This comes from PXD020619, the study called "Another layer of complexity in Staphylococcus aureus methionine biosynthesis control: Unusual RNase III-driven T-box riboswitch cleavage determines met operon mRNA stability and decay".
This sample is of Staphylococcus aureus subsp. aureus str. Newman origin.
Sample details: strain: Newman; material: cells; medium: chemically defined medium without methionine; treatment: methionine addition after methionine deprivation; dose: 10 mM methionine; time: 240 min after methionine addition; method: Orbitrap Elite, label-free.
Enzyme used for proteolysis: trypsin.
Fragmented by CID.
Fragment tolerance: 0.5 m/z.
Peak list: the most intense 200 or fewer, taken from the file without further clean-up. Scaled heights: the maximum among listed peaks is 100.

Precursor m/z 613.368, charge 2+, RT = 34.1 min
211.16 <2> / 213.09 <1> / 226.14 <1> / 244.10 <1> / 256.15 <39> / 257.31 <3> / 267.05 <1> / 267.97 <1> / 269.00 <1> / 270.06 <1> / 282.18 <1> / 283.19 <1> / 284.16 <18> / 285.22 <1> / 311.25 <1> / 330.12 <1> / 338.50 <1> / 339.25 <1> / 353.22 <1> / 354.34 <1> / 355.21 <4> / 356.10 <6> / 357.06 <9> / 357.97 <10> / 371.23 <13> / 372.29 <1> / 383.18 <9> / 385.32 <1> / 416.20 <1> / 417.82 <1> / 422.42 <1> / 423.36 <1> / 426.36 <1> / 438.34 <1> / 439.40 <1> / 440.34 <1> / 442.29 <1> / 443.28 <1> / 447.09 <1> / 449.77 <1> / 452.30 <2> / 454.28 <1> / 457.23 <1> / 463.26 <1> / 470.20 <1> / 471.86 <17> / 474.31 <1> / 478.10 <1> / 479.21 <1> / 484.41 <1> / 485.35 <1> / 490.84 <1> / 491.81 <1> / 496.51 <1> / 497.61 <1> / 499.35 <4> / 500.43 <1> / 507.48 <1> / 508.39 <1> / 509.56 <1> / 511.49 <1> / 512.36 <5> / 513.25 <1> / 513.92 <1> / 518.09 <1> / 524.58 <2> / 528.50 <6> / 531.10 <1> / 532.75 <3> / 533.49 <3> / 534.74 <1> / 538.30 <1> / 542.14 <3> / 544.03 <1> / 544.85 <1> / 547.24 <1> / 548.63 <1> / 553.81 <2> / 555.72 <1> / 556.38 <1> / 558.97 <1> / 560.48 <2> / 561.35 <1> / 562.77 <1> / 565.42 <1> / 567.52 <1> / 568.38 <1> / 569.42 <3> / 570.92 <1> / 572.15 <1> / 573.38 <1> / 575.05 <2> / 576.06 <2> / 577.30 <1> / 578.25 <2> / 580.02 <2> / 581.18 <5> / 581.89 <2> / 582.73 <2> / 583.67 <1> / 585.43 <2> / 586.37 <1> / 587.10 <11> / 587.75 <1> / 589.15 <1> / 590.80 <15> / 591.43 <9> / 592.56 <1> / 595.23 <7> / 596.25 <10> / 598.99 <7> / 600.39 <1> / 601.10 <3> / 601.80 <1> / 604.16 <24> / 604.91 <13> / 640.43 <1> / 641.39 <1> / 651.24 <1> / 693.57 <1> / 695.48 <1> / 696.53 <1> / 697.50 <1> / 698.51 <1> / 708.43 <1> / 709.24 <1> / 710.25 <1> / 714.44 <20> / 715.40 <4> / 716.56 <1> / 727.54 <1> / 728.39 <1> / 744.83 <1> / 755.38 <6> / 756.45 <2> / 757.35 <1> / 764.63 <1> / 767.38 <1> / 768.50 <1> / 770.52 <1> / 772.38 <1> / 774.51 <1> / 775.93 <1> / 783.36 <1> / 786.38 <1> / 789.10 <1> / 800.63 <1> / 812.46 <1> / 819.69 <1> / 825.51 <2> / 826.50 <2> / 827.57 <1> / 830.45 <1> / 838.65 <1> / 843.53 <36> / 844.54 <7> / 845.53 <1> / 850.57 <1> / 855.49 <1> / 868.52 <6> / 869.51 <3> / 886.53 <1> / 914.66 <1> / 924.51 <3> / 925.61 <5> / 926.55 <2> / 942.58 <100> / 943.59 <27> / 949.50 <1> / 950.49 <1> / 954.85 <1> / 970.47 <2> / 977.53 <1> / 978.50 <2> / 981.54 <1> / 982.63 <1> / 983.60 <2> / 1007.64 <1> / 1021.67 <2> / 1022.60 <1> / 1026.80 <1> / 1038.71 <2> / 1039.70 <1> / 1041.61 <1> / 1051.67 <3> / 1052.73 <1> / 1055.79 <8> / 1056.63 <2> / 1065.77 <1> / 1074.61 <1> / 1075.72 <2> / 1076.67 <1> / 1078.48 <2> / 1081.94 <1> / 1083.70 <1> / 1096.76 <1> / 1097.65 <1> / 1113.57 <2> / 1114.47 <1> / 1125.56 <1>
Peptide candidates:
  [Carbamidomethyl]-IIVETNKPVR, probability 0.80
Precursor neutral mass: 1224.721 Da
Fragment assignments: a2 or y2-H2O at 256.15, b2 at 284.16, a3 at 355.21, y6++ at 357.97, y3 at 371.23, y3 isotope at 372.29, b3 at 383.18, y8++ at 471.86, y4 at 499.35, y4 isotope at 500.43, b4 at 512.36, b4 isotope at 513.25, y9++ at 528.50, p-H2O++ at 604.16, y6 at 714.44, y6 isotope at 715.40, y7-H2O at 825.51, y7 at 843.53, y7 isotope at 844.54, y8-NH3 at 925.61, y8-NH3 isotope at 926.55, y8 at 942.58, y8 isotope at 943.59, b9 at 1051.67, b9 isotope at 1052.73